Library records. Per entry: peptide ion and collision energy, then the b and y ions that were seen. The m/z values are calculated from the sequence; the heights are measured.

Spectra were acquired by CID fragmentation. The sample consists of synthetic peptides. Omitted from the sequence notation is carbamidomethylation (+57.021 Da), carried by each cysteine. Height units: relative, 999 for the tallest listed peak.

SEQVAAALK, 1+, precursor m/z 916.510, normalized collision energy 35
1) 260.197/10 y2+
2) 331.234/160 y3+
3) 345.140/110 b3+
4) 402.271/260 y4+
5) 444.209/100 b4+
6) 473.308/350 y5+
7) 515.246/190 b5+
8) 572.377/170 y6+
9) 586.283/360 b6+
10) 657.320/999 b7+
11) 700.435/250 y7+
12) 770.404/529 b8+
13) 829.478/20 y8+

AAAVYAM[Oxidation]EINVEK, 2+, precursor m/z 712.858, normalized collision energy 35
1) 214.119/60 b3+
2) 276.155/130 y2+
3) 313.187/150 b4+
4) 375.224/130 y3+
5) 476.250/160 b5+
6) 489.267/619 y4+
7) 547.287/150 b6+
8) 556.768/100 y9++
9) 602.351/130 y5+
10) 606.302/310 y10++
11) 641.821/200 y11++
12) 677.340/20 y12++
13) 694.323/110 b7+
14) 731.393/150 y6+
15) 823.365/120 b8+
16) 878.429/330 y7+
17) 936.450/500 b9+
18) 949.466/609 y8+
19) 1050.492/140 b10+
20) 1112.529/999 y9+
21) 1149.561/370 b11+
22) 1211.598/70 y10+
23) 1278.604/210 b12+
24) 1282.635/20 y11+

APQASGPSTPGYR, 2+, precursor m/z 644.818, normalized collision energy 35
1) 297.156/180 b3+
2) 338.182/20 y2+
3) 340.672/50 y6++
4) 368.193/210 b4+
5) 389.198/30 y7++
6) 395.204/30 y3+
7) 417.709/20 y8++
8) 455.225/210 b5+
9) 461.225/40 y9++
10) 492.257/999 y4+
11) 496.743/20 y10++
12) 512.246/230 b6+
13) 560.773/120 y11++
14) 593.304/130 y5+
15) 609.299/769 b7+
16) 680.336/40 y6+
17) 696.331/40 b8+
18) 777.389/829 y7+
19) 797.379/230 b9+
20) 834.410/949 y8+
21) 921.442/829 y9+
22) 951.453/10 b11+
23) 992.480/460 y10+
24) 1114.516/40 b12+
25) 1120.538/140 y11+

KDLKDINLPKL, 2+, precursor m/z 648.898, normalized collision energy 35
1) 244.129/80 b2+
2) 260.197/70 y2+
3) 357.213/480 b3+
4) 470.334/110 y4+
5) 470.795/60 y8++
6) 485.308/130 b4+
7) 519.303/90 b9++
8) 527.337/210 y9++
9) 583.351/719 b10++
10) 584.377/430 y5+
11) 600.335/80 b5+
12) 697.461/210 y6+
13) 713.419/80 b6+
14) 812.488/250 y7+
15) 827.462/100 b7+
16) 940.583/999 y8+
17) 1037.599/70 b9+
18) 1053.667/260 y9+
19) 1168.694/120 y10+

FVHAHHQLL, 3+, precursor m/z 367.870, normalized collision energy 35
1) 132.102/110 y1+
2) 245.186/30 y2+
3) 247.144/30 b2+
4) 324.185/110 y5++
5) 359.703/80 y6++
6) 384.203/20 b3+
7) 428.233/320 y7++
8) 429.212/440 b7++
9) 455.240/20 b4+
10) 477.767/130 y8++
11) 485.754/999 b8++

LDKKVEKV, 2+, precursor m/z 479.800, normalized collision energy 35
1) 229.118/60 b2+
2) 243.158/20 b4++
3) 246.181/30 y2+
4) 357.213/200 b3+
5) 365.745/649 y6++
6) 375.224/20 y3+
7) 421.261/999 b7++
8) 423.258/130 y7++
9) 474.292/110 y4+
10) 485.308/20 b4+
11) 584.377/30 b5+
12) 602.387/120 y5+
13) 713.419/50 b6+
14) 730.482/80 y6+
15) 841.514/20 b7+
16) 845.509/50 y7+

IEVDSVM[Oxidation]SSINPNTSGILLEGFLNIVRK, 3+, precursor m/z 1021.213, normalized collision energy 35
1) 342.202/10 b3+
2) 445.285/20 y7++
3) 457.229/20 b4+
4) 473.795/20 y8++
5) 538.317/10 y9++
6) 544.261/50 b5+
7) 594.859/40 y10++
8) 629.409/30 y5+
9) 643.330/80 b6+
10) 651.401/50 y11++
11) 707.943/10 y12++
12) 736.453/40 y13++
13) 742.493/20 y6+
14) 779.969/40 y14++
15) 790.365/60 b7+
16) 830.493/30 y15++
17) 877.397/20 b8+
18) 887.515/50 y16++
19) 889.562/50 y7+
20) 936.041/809 y17++
21) 946.583/90 y8+
22) 964.429/50 b9+
23) 993.063/839 y18++
24) 1049.605/380 y19++
25) 1075.626/70 y9+
26) 1077.513/50 b10+
27) 1093.121/400 y20++
28) 1136.637/619 y21++
29) 1188.710/40 y10+
30) 1191.556/110 b11+
31) 1210.154/999 y22++
32) 1259.688/230 y23++
33) 1288.609/40 b12+
34) 1301.794/50 y11+
35) 1303.205/70 y24++
36) 1360.718/210 y25++
37) 1402.652/50 b13+
38) 1410.252/20 y26++
39) 1474.774/20 y27++

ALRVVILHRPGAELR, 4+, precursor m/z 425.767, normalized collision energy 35
1) 175.119/20 y1+
2) 185.128/20 b2+
3) 220.653/20 b4++
4) 270.187/50 b5++
5) 273.156/10 y5++
6) 288.203/140 y2+
7) 301.536/20 b8+++
8) 312.510/310 y8+++
9) 321.682/30 y6++
10) 326.729/60 b6++
11) 341.230/40 b3+
12) 350.205/270 y9+++
13) 353.570/20 b9+++
14) 383.271/30 b7++
15) 385.921/10 b10+++
16) 387.900/130 y10+++
17) 399.733/90 y7++
18) 404.928/40 b11+++
19) 417.246/230 y3+
20) 440.298/50 b4+
21) 451.800/20 b8++
22) 453.945/20 y12+++
23) 468.262/999 y8++
24) 471.621/110 b13+++
25) 488.283/10 y4+
26) 505.979/110 y13+++
27) 509.316/20 b14+++
28) 524.804/739 y9++
29) 529.851/40 b9++
30) 539.366/350 b5+
31) 543.674/80 y14+++
32) 545.304/20 y5+
33) 581.346/290 y10++
34) 630.880/20 y11++
35) 642.357/40 y6+
36) 652.450/320 b6+
37) 765.535/40 b7+

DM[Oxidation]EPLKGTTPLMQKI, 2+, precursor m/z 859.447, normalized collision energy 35
1) 260.197/51 y2+
2) 388.255/68 y3+
3) 392.112/51 b3+
4) 466.268/17 y8++
5) 489.165/51 b4+
6) 519.296/68 y4+
7) 543.760/17 b10++
8) 558.826/34 y10++
9) 600.302/68 b11++
10) 602.249/102 b5+
11) 615.368/119 y11++
12) 632.380/34 y5+
13) 663.894/203 y12++
14) 665.823/34 b12++
15) 728.416/660 y13++
16) 729.433/525 y6+
17) 730.344/102 b6+
18) 787.365/85 b7+
19) 793.899/542 b14++
20) 801.933/999 y14++
21) 830.480/203 y7+
22) 888.413/51 b8+
23) 931.528/34 y8+
24) 988.550/339 y9+
25) 989.461/322 b9+
26) 1086.514/51 b10+
27) 1116.645/119 y10+
28) 1199.598/152 b11+
29) 1229.729/34 y11+
30) 1326.781/186 y12+
31) 1330.638/169 b12+
32) 1455.824/34 y13+
33) 1458.697/237 b13+